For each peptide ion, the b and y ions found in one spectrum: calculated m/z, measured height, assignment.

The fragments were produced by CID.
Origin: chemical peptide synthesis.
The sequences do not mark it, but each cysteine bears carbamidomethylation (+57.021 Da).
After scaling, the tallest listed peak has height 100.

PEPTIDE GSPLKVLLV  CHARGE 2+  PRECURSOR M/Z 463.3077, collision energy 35
[
231.170: 4 <y2>
355.198: 1 <b4>
391.281: 100 <y7^2+>
404.768: 6 <b8^2+>
571.418: 2 <y5>
695.445: 6 <b7>
781.555: 3 <y7>
808.529: 10 <b8>
]

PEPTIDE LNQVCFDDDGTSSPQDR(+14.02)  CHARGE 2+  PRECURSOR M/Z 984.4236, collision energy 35
[
304.162: 2 <y2>
356.193: 14 <b3>
432.220: 1 <y3>
455.261: 22 <b4>
529.273: 89 <y4>
615.292: 12 <b5>
616.305: 60 <y5>
703.337: 52 <y6>
757.297: 3 <y13^2+>
762.360: 13 <b6>
804.385: 15 <y7>
806.831: 2 <y14^2+>
861.406: 71 <y8>
870.860: 31 <y15^2+>
877.387: 19 <b7>
927.882: 5 <y16^2+>
976.433: 29 <y9>
992.414: 2 <b8>
1091.460: 44 <y10>
1107.441: 30 <b9>
1164.463: 5 <b10>
1206.487: 56 <y11>
1265.510: 20 <b11>
1352.542: 18 <b12>
1353.555: 61 <y12>
1439.574: 28 <b13>
1513.586: 100 <y13>
1612.654: 24 <y14>
1664.686: 3 <b15>
1779.713: 10 <b16>
]

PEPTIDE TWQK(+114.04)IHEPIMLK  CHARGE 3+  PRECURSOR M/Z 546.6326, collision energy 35
[
260.197: 20 <y2>
288.134: 22 <b2>
365.712: 1 <y6^2+>
391.237: 2 <y3>
416.193: 2 <b3>
434.241: 8 <y7^2+>
454.741: 3 <b6^2+>
490.784: 7 <y8^2+>
504.321: 3 <y4>
519.262: 8 <b7^2+>
601.374: 11 <y5>
611.852: 29 <y9^2+>
624.330: 2 <b9^2+>
658.331: 4 <b4>
675.882: 100 <y10^2+>
689.850: 6 <b10^2+>
730.417: 5 <y6>
746.392: 9 <b11^2+>
768.921: 11 <y11^2+>
771.415: 2 <b5>
867.476: 4 <y7>
980.560: 1 <y8>
]

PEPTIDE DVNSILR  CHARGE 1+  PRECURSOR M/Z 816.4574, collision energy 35
[
288.203: 1 <y2>
329.146: 3 <b3>
401.287: 2 <y3>
416.178: 6 <b4>
488.319: 3 <y4>
529.262: 3 <b5>
602.362: 2 <y5>
642.346: 1 <b6>
701.430: 100 <y6>
]

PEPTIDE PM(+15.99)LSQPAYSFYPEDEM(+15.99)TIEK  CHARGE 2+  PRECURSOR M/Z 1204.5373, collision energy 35
[
358.180: 5 <b3>
445.212: 4 <b4>
490.287: 3 <y4>
573.270: 18 <b5>
637.323: 3 <y5>
709.313: 1 <y11^2+>
741.360: 4 <b7>
766.365: 17 <y6>
869.879: 3 <y14^2+>
881.392: 5 <y7>
904.423: 20 <b8>
918.406: 2 <y15^2+>
982.435: 3 <y16^2+>
991.455: 8 <b9>
1010.435: 5 <y8>
1025.951: 1 <y17^2+>
1107.487: 100 <y9>
1138.524: 16 <b10>
1156.011: 3 <y19^2+>
1270.551: 33 <y10>
1301.587: 41 <b11>
1417.619: 17 <y11>
1504.651: 46 <y12>
1527.682: 9 <b13>
1642.709: 14 <b14>
1667.714: 17 <y13>
1771.752: 11 <b15>
1835.804: 74 <y15>
1963.863: 3 <y16>
]

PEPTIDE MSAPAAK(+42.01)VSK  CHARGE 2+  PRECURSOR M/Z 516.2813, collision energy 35
[
219.080: 9 <b2>
234.145: 4 <y2>
290.117: 18 <b3>
333.213: 5 <y3>
371.727: 49 <y7^2+>
387.170: 1 <b4>
399.713: 2 <b8^2+>
407.245: 45 <y8^2+>
443.229: 4 <b9^2+>
450.761: 2 <y9^2+>
458.207: 4 <b5>
503.319: 7 <y4>
529.244: 2 <b6>
574.356: 8 <y5>
645.393: 6 <y6>
699.349: 4 <b7>
742.446: 100 <y7>
798.418: 5 <b8>
813.483: 26 <y8>
885.450: 5 <b9>
900.515: 16 <y9>
]

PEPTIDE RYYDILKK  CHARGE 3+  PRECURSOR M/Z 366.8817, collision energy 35
[
147.113: 8 <y1>
194.650: 5 <y3^2+>
242.121: 23 <b3^2+>
251.192: 89 <y4^2+>
275.208: 16 <y2>
299.635: 2 <b4^2+>
308.705: 7 <y5^2+>
320.172: 40 <b2>
356.177: 10 <b5^2+>
388.292: 77 <y3>
390.237: 3 <y6^2+>
412.719: 1 <b6^2+>
471.768: 5 <y7^2+>
476.766: 3 <b7^2+>
483.235: 22 <b3>
501.376: 27 <y4>
598.262: 100 <b4>
616.403: 6 <y5>
711.346: 11 <b5>
824.430: 4 <b6>
]

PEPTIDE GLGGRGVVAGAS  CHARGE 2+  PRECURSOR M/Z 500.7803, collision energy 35
[
171.113: 2 <b2>
177.087: 3 <y2>
228.134: 1 <b3>
234.108: 3 <y3>
299.177: 5 <b7^2+>
305.146: 14 <y4>
348.711: 1 <b8^2+>
358.706: 3 <y8^2+>
384.230: 15 <b9^2+>
387.217: 6 <y9^2+>
404.214: 16 <y5>
412.741: 26 <b10^2+>
415.728: 9 <y10^2+>
441.257: 6 <b5>
448.259: 100 <b11^2+>
472.270: 7 <y11^2+>
597.347: 23 <b7>
696.415: 45 <b8>
716.405: 1 <y8>
767.452: 30 <b9>
773.426: 2 <y9>
824.474: 14 <b10>
830.448: 8 <y10>
895.511: 4 <b11>
]